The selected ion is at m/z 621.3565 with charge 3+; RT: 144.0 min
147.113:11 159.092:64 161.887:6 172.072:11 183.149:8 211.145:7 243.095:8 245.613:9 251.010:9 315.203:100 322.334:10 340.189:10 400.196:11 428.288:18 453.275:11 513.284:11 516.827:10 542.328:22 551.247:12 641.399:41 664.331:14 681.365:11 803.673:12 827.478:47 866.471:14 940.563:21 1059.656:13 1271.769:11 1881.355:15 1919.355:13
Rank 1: NGGPLEILQLWVNLPAK (very high)
Molecular formula: C87H140N22O23
Intensity explained: 75%
Bond coverage: 8 of 16
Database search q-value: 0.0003
Protein: Putative pirin-related protein (Bd0309, Q6MQZ2)
Organism: Bdellovibrio bacteriovorus
Observed mass: 1861.048 Da
Residues whose order the peaks leave open: N1-G2, G3-Q9, P15-A16
Annotation:
147.113 11 y1
159.092 64 imm(W)
161.887 6 ?
172.072 11 b2
183.149 8 internal PL-CO
211.145 7 internal PL
243.095 8 ?
245.613 9 ?
251.010 9 ?
315.203 100 y3
322.334 10 ?
340.189 10 internal PLE
400.196 11 internal WVN
428.288 18 y4
453.275 11 internal PLEI
513.284 11 internal LWVN
516.827 10 ?
542.328 22 y5
551.247 12 b6-NH3
641.399 41 y6
664.331 14 b7-NH3
681.365 11 ?
803.673 12 ?
827.478 47 y7
866.471 14 ?
940.563 21 y8
1059.656 13 ?
1271.769 11 ?
1881.355 15 ?
1919.355 13 ?

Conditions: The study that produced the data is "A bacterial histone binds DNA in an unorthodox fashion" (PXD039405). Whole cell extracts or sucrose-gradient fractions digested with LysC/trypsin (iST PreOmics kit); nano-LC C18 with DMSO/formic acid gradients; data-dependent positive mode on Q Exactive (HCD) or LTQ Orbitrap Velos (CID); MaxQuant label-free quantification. Sample details: organism: Bdellovibrio bacteriovorus; material: cells; extract: whole cell extract; method: Q Exactive, HCD, 120 min gradient. The protease here was trypsin. Fragmented by HCD.